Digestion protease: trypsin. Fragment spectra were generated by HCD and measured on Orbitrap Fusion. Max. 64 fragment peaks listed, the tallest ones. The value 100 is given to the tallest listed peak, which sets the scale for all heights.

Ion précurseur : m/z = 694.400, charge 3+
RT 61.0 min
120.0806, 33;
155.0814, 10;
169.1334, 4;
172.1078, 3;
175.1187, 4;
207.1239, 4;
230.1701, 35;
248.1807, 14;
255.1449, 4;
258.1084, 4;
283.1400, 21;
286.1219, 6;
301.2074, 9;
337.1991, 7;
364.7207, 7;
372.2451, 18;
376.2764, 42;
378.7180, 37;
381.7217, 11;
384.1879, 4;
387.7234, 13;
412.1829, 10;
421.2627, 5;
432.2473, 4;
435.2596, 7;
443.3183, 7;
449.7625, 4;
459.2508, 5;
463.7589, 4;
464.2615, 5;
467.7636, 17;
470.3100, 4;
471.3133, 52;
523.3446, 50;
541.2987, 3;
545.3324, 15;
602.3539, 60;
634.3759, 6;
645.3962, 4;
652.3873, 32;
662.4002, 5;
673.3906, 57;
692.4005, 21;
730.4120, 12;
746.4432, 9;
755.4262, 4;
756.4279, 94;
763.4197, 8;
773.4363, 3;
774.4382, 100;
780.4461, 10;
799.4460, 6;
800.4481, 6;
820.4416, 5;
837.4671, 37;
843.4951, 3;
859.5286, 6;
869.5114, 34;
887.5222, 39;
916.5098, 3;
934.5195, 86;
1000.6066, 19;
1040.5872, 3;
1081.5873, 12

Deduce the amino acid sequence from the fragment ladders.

Since the precursor at m/z 694.400 has charge 3+, its neutral mass is 2080.178 Da.

y-ion series, C-terminus onward, starting at 19.018 (water plus a proton):
y1 376.2764: +357.2586 = K(+229.16)
y2 523.3446: +147.0682 = F
y3 652.3873: +129.0427 = E
y4 780.4461: +128.0588 = Q
y5 837.4671: +57.0210 = G
y6 934.5195: +97.0524 = P
y7 1081.5873: +147.0678 = F
What remains between the final y ion and the whole peptide (MH+)? 999.60 = a gap (residues unknown)

Start at 1.007 (a proton) and follow the b series from the N-terminus:
b1 301.2074: +300.2001 = A with the terminal +229.16
b2 372.2451: +71.0377 = A
b3 471.3133: +99.0682 = V
b4 602.3539: +131.0406 = M
b5 673.3906: +71.0367 = A
b6 774.4382: +101.0476 = T
b7 887.5222: +113.0840 = L/I
b8 1000.6066: +113.0844 = L/I

The matched sequence, (tmt)-AAVMATLLFPGQEFK(tmt), has a theoretical mass of 2080.180 Da. The masses do not tell L from I, so that choice is not read from the ladders.

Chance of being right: 0.99
Annotation:
* 120.0806 = imm F
* 155.0814 = PG internal
* 230.1701 = tag ion
* 258.1084 = QE internal
* 283.1400 = PGQ internal
* 301.2074 = b1
* 372.2451 = b2
* 376.2764 = y1
* 381.7217 = y4-H2O 2+
* 412.1829 = PGQE internal
* 443.3183 = a3
* 459.2508 = y6-NH3 2+
* 467.7636 = y6 2+
* 471.3133 = b3
* 523.3446 = y2
* 541.2987 = y7 2+
* 602.3539 = b4
* 634.3759 = y3-H2O
* 645.3962 = a5
* 652.3873 = y3
* 673.3906 = b5
* 746.4432 = a6
* 756.4279 = b6-H2O
* 763.4197 = y4-NH3
* 774.4382 = b6
* 780.4461 = y4
* 820.4416 = y5-NH3
* 837.4671 = y5
* 859.5286 = a7
* 869.5114 = b7-H2O
* 887.5222 = b7
* 916.5098 = y6-H2O
* 934.5195 = y6
* 1000.6066 = b8
* 1081.5873 = y7